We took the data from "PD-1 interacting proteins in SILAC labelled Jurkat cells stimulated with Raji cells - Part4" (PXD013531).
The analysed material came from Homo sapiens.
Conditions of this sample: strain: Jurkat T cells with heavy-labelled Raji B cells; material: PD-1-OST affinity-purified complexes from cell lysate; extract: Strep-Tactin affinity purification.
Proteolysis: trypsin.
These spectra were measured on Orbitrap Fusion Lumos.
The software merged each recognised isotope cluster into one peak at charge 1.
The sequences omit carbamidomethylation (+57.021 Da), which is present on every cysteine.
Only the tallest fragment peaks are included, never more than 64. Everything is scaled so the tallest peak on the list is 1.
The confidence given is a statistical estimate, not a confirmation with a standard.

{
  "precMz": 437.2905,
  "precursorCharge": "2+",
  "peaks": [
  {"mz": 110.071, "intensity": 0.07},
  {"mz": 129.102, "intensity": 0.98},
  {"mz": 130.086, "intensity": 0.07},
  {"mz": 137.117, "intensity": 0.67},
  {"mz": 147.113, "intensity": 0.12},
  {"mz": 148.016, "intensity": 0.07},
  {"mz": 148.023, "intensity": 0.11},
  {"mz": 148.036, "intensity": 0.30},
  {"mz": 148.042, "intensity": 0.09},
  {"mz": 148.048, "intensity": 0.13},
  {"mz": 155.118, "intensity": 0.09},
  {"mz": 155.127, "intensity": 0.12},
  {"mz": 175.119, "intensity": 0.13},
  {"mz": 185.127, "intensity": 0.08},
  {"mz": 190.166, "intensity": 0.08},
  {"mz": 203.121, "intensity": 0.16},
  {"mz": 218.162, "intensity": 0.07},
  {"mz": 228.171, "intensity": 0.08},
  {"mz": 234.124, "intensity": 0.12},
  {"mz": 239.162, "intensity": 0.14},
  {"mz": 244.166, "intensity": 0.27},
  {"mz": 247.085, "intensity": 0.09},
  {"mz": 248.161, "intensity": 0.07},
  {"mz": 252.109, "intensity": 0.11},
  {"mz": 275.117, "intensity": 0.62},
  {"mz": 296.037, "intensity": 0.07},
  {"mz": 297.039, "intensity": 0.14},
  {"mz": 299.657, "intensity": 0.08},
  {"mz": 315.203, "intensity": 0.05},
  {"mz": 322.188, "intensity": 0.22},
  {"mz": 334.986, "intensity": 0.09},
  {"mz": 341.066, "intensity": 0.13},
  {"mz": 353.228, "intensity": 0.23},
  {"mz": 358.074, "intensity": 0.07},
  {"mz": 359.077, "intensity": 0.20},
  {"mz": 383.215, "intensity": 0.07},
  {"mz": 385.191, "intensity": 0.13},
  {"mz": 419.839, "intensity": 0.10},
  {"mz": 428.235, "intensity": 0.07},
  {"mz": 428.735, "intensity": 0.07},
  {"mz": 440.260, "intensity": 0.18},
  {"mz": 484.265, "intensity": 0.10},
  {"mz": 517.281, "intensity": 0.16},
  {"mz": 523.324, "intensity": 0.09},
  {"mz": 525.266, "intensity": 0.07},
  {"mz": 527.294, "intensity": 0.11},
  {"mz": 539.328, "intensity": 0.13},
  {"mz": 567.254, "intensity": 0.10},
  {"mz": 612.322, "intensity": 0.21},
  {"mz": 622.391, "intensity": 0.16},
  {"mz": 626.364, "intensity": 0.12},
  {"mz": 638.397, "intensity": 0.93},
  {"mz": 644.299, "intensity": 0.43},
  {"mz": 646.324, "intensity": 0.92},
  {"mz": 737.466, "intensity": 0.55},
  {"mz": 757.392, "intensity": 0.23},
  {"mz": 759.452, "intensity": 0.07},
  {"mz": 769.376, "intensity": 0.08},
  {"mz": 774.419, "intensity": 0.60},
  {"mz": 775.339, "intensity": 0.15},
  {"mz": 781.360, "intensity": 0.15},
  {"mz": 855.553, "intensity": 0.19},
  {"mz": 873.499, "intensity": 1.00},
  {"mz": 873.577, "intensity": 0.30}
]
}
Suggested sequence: K[+8.0142]VVVSPTK[+8.0142]
Est. probability: 99%
PTMs: a heavy SILAC label on K1 and a heavy SILAC label on K8 | Calculated mass: 872.5666 Da | Mass error: -0.2 ppm | Cleavages seen: 6 of 7 | From protein: Nucleolin (NCL, P19338) | Taxon: Homo sapiens | Precursor neutral mass: 872.566 Da
Assignments:
y1-H2O	137.117
y1	155.127
y3	353.228
y4	440.260
y5	539.328
y6	638.397
y7	737.466
precursor	873.577